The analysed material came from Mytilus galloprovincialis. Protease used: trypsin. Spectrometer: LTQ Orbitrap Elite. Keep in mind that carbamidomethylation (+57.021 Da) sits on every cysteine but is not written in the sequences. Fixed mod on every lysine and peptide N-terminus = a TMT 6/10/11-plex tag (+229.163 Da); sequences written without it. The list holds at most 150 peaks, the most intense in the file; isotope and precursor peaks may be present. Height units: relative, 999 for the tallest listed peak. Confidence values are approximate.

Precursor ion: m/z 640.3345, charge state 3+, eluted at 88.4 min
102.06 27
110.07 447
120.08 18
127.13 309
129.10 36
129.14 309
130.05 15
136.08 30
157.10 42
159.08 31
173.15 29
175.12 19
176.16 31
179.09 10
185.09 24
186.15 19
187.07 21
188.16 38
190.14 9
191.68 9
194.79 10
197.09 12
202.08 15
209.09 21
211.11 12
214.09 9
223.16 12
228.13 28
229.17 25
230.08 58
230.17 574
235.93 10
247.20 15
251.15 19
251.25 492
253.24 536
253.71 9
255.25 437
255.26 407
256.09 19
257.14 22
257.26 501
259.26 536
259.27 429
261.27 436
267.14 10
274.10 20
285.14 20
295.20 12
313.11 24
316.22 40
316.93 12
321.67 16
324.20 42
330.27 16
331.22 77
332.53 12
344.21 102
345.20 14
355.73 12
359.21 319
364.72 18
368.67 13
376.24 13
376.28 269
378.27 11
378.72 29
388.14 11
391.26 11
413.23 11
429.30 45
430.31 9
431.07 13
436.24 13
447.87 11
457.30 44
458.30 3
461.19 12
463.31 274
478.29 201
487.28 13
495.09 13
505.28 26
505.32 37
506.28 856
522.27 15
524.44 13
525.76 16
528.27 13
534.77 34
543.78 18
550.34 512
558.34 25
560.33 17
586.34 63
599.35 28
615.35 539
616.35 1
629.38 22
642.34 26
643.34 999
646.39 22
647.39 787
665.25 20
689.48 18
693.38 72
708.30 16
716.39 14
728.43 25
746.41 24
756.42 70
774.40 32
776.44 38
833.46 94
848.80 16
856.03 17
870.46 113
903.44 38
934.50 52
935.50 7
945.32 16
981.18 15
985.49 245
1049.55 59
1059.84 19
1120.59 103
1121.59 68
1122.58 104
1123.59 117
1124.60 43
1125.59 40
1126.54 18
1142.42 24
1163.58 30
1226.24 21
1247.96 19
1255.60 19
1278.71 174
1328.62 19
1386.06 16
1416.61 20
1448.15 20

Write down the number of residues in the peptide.
Length: 13 residues.

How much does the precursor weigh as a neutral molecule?
Applying (m/z − 1.00728) × 3 yields 1917.982 Da.

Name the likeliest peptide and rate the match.
EFHLNDTGEPSSK [near certain, 99%]

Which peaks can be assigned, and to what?
b3 643.34
b2 506.28
y4 647.39
tag ion 230.17
a3 615.35
y3 550.34
imm H 110.07
b1 359.21
reporter ion 127.13
reporter ion 129.14
y2 463.31
y1 376.28
b6 985.49
a2 478.29
b5 870.46
y6 833.46
a1 331.22
b4 756.42
internal ND 230.08
y7 934.50
internal PS-CO 157.10
y4++ 324.20
y5 776.44
b7-H2O++ 534.77
internal TG 159.08
y9 1163.58
b4++ 378.72
internal LN 228.13
imm E 102.06
a4 728.43
internal PS 185.09
y4-H2O 629.38
internal FH-CO 257.14
internal GE 187.07
internal FH 285.14
internal DTG 274.10
internal HL 251.15
internal DTG-H2O 256.09
b8-NH3 1126.54
imm F 120.08
b7++ 543.78
internal ND-CO 202.08
y2-H2O++ 223.16
internal NDTG 388.14
y7 isotope 935.50
a3 isotope 616.35

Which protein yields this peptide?
Template-activating factor I (MGAL_10B048940, A0A8B6HGW7), residues 164 to 176.